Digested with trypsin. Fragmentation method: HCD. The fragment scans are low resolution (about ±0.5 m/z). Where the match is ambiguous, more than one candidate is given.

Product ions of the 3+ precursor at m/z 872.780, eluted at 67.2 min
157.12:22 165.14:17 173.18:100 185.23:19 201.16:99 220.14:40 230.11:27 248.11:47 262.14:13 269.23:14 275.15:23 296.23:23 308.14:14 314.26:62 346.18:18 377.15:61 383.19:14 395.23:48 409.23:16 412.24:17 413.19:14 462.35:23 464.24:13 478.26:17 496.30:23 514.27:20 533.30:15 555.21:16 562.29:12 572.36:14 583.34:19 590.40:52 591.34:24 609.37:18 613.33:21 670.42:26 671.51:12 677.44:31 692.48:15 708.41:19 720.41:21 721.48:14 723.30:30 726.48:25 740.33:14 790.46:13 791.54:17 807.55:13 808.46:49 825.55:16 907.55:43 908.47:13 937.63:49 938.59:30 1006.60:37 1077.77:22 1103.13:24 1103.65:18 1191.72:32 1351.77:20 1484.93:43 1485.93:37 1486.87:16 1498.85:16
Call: SLLVTLAC[Carbamidomethyl]HHPSDFTPAVHASLDK (probable, 90%)
Calculated mass: 2615.3166 Da; Cleavages seen: 10 of 23; Cleavage: one end was not made by the enzyme
Identified fragments: 173.18 a2; 201.16 b2; 262.14 y2; 296.23 b3-18; 314.26 b3; 462.35 y4; 478.26 b13^3+; 514.27 b5; 533.30 y5; 670.42 y6; 671.51 y6 isotope; 937.63 y9; 938.59 y9 isotope; 1484.93 y14; 1485.93 y14 isotope